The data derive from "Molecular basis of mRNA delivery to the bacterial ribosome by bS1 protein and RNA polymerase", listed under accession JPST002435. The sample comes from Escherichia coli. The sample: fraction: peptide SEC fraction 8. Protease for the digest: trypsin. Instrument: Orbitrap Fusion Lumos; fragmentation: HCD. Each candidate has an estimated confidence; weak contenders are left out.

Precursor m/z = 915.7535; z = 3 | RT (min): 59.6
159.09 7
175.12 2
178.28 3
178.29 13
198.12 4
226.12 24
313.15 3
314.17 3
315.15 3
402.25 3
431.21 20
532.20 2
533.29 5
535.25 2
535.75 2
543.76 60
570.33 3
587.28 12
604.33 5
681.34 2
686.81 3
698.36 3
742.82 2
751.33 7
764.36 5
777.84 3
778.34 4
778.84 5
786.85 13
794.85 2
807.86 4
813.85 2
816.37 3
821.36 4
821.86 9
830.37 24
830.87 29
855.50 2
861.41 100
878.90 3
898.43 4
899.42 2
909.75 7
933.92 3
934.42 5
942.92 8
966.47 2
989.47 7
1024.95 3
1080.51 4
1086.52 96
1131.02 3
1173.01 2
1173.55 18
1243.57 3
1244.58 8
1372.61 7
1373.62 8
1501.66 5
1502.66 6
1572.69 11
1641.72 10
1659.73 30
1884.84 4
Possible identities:
#1 GNWQLVMHNYEEASPQPC[Carbamidomethyl]AMNLR	0.99
Modifications: carbamidomethylation on C18; Chemical formula: C117H177N35O36S3; Error: +4.7 ppm; Share of listed intensity explained: 92%; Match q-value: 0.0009; Measured neutral mass: 2744.239 Da; Order not shown by the fragments: G1-V6, M7-H8, N21-L22
Explained peaks: y1 = 175.12; y3 = 402.25; y4 = 533.29; y5 = 604.33; y6 = 764.36; y7 = 861.41; y7++ = 431.21; y8 = 989.47; y9 = 1086.52; y9++ = 543.76; y10 = 1173.55; y10++ = 587.28; y11 = 1244.58; y12 = 1373.62; b6 = 698.36; b8 = 966.47; b9 = 1080.51; b10 = 1243.57; b11 = 1372.61; b11++ = 686.81; b12 = 1501.66; b12++ = 751.33; b13 = 1572.69; b13++ = 786.85; b14 = 1659.73; b14++ = 830.37; b15++ = 878.90; b16 = 1884.84; b16++ = 942.92; y9-NH3++ = 535.25; b6-NH3 = 681.34; b12-NH3++ = 742.82; b13-H2O++ = 777.84; b13-NH3++ = 778.34; b14-H2O = 1641.72; b14-H2O++ = 821.36; b14-NH3++ = 821.86; b16-H2O++ = 933.92; b16-NH3++ = 934.42; p-H2O+++ = 909.75; internal PQ-CO = 198.12; internal PQ = 226.12; internal SPQ = 313.15; internal WQ = 315.15; immonium W = 159.09; y9-NH3++ 13C = 535.75; b13-NH3++ 13C = 778.84; b14++ 13C = 830.87; b12 13C = 1502.66